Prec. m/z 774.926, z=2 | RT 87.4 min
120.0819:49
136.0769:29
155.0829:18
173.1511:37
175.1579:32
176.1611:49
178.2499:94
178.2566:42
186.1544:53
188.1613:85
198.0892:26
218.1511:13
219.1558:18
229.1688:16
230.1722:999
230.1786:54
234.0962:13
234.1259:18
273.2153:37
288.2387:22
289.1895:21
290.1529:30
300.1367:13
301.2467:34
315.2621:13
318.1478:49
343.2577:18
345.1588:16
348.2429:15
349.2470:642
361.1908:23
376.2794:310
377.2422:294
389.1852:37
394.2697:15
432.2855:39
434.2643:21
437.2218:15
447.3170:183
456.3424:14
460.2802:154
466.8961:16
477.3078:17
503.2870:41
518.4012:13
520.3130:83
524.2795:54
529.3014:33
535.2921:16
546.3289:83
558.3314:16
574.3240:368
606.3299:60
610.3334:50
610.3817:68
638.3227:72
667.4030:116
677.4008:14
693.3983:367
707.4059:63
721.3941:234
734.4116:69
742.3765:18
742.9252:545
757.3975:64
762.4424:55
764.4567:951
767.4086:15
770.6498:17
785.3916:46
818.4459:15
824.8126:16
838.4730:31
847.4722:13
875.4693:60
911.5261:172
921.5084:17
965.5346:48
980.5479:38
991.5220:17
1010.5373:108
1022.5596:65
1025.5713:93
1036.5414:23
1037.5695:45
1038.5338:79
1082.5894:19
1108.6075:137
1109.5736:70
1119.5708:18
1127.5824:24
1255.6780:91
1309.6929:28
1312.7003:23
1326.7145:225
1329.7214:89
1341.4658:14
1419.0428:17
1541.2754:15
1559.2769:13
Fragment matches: 376.2794 y1 +K(+229.16); 447.3170 y2 +A; 610.3817 y3 +Y; 667.4030 y4 +G; 764.4567 y5 +P; 911.5261 y6 +F; 1025.5713 y7 +N; 377.2422 b1 +(+229.16)-F; 524.2795 b2 +M(+15.99); 638.3227 b3 +N; 785.3916 b4 +F; 1108.6075 y8-CH4SO; 460.2802 b2-CH4SO; 574.3240 b3-CH4SO; 721.3941 b4-CH4SO; 818.4459 b5-CH4SO; 875.4693 b6-CH4SO; 1038.5338 b7-CH4SO; 1109.5736 b8-CH4SO; 349.2470 a1; 610.3334 a3; 757.3975 a4; 742.9252 precursor-CH4SO 2+; 318.1478 int. PGY; 389.1852 int. PGYA; 120.0819 immonium F; 136.0769 immonium Y; 230.1722 intact tag
Putative peptide: (+229.16)-FM(+15.99)NFPGYAK(+229.16) (confident, 99%)
Chemical formula: C68[13C]8H111N13[15N]2O17S | Share of listed intensity explained: 67% | Cleavages seen: 8 of 8 | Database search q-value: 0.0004 | Protein: Methyltransferase type 11 (Dhaf_0981, B8FYF4) | Position in protein: 22-30 | Residues whose order the peaks leave open: none

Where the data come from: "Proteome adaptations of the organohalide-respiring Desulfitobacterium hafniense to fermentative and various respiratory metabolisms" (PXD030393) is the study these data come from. Sample organism: Desulfitobacterium hafniense DCB-2. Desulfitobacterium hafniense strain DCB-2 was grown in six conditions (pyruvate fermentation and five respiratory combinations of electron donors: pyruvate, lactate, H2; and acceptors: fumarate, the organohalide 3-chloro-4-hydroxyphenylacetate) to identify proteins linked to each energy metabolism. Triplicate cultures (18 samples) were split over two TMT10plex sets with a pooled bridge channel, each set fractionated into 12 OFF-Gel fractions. Experimental condition: strain: DCB-2; material: cells; extract: OFF-Gel peptide fraction; fraction: 12. The sample was digested using trypsin. Which instrument and fragmentation? Orbitrap Fusion Lumos and HCD.